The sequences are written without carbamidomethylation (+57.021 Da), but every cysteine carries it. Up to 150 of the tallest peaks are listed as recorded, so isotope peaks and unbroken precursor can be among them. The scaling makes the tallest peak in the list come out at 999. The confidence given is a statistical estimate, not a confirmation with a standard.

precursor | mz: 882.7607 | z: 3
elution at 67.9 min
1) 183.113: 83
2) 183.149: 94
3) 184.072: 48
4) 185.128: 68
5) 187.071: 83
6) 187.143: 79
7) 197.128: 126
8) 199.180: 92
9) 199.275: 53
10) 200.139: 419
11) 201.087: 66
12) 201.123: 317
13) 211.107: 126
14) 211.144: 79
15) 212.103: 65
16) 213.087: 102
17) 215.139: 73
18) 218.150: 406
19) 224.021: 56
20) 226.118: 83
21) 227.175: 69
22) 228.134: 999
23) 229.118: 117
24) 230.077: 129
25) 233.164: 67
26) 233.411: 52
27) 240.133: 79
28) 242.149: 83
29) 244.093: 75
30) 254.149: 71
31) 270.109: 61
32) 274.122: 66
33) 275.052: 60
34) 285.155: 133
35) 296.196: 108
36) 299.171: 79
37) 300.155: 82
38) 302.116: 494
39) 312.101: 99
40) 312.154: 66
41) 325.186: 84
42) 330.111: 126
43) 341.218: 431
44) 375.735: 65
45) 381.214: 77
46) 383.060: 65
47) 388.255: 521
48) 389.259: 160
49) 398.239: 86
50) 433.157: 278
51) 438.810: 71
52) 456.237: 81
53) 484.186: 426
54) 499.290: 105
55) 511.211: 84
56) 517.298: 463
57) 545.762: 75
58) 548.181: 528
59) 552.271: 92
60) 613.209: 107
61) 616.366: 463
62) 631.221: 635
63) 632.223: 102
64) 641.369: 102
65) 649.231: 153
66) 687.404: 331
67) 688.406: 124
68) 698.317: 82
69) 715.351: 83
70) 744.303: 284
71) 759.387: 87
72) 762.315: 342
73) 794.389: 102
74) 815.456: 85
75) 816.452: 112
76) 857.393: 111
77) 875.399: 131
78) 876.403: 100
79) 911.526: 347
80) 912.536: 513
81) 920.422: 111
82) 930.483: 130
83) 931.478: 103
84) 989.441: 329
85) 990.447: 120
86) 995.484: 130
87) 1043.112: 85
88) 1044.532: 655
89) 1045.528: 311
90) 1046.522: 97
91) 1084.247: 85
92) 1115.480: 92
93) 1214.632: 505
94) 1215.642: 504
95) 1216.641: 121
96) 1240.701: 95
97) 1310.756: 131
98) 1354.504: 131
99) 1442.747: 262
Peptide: (-17.03)-QSMPGM(+15.99)MDTILNLGLNDEAVEGLAK, probability 90%
Monoisotopic mass: 2645.2387 Da
Precursor mass error: +8.2 ppm
Observed mass: 2645.260 Da
Assignments:
mz,ion
631.221,b6
548.181,int(PGM(+15.99)MD)
388.255,y4
302.116,a3
616.366,y6
517.298,y5
341.218,int(ILN)
484.186,b5
200.139,y2-18
218.150,y2
687.404,y7
201.123,y2-17
433.157,int(MPGM(+15.99))
1442.747,y14
389.259,y4 M+1
649.231,int(PGM(+15.99)MDT)
285.155,int(NLG)
330.111,b3
688.406,y7 M+1
816.452,y8
613.209,b6-18
499.290,y5-18
632.223,b6 M+1
312.101,b3-18
398.239,int(LNLG)
242.149,int(GLA)
300.155,int(EAV)

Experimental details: Proteins were proteolysed with trypsin. MS instrument: Q Exactive | fragmentation: HCD.